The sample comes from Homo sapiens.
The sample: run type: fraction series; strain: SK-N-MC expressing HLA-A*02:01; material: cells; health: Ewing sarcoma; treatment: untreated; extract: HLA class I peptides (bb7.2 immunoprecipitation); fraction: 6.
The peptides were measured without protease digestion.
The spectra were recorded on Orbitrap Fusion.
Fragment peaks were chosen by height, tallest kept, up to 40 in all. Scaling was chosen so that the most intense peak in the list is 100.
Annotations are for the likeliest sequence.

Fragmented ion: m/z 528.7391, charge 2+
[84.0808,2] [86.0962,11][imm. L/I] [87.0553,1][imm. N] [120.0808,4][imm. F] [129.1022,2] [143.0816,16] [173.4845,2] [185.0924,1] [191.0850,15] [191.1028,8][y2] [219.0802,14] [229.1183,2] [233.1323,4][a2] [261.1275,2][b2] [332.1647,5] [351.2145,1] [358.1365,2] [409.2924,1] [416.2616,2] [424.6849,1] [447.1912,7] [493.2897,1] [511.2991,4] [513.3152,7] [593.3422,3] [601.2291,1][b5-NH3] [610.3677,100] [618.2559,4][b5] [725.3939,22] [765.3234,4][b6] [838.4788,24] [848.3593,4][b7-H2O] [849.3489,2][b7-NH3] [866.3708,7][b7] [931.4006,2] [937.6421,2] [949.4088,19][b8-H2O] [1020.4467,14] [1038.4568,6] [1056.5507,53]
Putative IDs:
1. M(ox)LNQDFTTA [99%]
Molecular formula: C44H69N11O17S
Calculated mass: 1055.4594 Da
Precursor mass error: +4.1 ppm
Explained intensity: 19%
Bond coverage: 4 of 8
Protein: Replication factor C subunit 5 (RFC5, P40937)
Position in protein: 254-262
Further peaks fit a co-eluting peptide: SMIDPPRAAV (2+), giving b2 (219.08), b3 (332.16), y4 (416.26), b4 (447.19), y5 (513.32), y6 (610.37), y7 (725.39), y8 (838.48)